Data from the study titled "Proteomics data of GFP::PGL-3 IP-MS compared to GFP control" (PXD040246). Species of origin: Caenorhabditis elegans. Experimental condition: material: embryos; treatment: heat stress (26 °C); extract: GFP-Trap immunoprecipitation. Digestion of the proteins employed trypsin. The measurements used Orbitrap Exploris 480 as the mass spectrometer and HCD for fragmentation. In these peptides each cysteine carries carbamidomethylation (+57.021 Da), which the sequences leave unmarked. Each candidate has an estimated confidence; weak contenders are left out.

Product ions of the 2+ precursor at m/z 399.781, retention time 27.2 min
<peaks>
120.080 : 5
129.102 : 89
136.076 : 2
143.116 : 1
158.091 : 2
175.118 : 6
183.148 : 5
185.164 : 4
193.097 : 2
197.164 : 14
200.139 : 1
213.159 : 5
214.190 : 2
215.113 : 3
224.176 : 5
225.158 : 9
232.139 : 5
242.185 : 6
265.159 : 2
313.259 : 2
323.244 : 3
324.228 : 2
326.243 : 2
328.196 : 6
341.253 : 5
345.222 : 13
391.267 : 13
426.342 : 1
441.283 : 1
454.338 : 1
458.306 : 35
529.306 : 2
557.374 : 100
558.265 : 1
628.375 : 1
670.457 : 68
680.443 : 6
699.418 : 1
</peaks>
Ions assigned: 557.374 -> y_5, 670.457 -> y_6, 458.306 -> y_4, 391.267 -> precursor-NH3++, 345.222 -> y_3, 225.158 -> b_2-NH3, 175.118 -> y_1, 328.196 -> y_3-NH3, 242.185 -> b_2, 224.176 -> b_2-H2O, 213.159 -> internal LV, 232.139 -> y_2, 341.253 -> b_3, 185.164 -> internal LV-CO, 323.244 -> b_3-H2O, 215.113 -> y_2-NH3, 326.243 -> internal LVI, 324.228 -> b_3-NH3, 313.259 -> a_3, 214.190 -> a_2, 158.091 -> y_1-NH3, 441.283 -> y_4-NH3, 454.338 -> b_4, 426.342 -> a_4
Peptide: KLVILGR
Confidence in the match: 0.99
Chemical formula: C37H71N11O8 | Monoisotopic mass: 797.5487 Da | Backbone bonds with an ion: 6 of 6 | Protein match: F-box domain-containing protein (fbxc-50, O16541) | Taxon: Caenorhabditis elegans | Stretches of unproven order: none